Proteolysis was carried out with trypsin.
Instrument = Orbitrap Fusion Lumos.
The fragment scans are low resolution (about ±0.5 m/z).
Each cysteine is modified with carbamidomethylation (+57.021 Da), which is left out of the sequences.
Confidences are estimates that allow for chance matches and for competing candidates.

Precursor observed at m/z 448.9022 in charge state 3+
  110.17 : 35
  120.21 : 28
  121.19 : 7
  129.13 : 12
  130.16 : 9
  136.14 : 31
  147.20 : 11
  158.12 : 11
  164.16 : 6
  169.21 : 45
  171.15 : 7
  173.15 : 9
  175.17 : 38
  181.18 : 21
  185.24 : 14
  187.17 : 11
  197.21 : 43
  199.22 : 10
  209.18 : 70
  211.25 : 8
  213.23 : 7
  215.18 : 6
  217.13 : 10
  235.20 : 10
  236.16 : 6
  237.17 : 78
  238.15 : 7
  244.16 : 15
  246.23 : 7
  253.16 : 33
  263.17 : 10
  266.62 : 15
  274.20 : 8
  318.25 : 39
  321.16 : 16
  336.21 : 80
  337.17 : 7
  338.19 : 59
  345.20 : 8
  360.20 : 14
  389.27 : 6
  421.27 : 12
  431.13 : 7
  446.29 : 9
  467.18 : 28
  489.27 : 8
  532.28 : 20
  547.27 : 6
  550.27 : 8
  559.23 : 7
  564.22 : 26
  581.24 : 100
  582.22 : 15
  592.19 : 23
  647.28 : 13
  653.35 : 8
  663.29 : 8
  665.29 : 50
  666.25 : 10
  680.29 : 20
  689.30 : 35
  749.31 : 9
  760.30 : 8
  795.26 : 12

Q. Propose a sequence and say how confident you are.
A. HVVITDVNEYR (99%)

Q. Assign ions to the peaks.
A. y4+ 581.24 | b3+ 336.21 | b2+ 237.17 | a2+ 209.18 | y2+ 338.19 | b6+ 665.29 | y1+ 175.17 | imm(H) 110.17 | imm(Y) 136.14 | y3+ 467.18 | y4-NH3+ 564.22 | y5+ 680.29 | b5-H2O+ 532.28 | y2-NH3+ 321.16 | y4+ 13C 582.22 | b5-H2O++ 266.62 | a4+ 421.27 | y6+ 795.26 | y1-NH3+ 158.12 | b6+ 13C 666.25 | b5+ 550.27 | y5-NH3+ 663.29 | y6-H2O++ 389.27

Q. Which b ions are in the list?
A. b2, b3, b5 and b6.

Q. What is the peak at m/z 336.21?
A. For m/z 336.21, the assignment is b3+: the first 3 residues (HVV), charge 1+.

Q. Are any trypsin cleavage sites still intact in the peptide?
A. None present.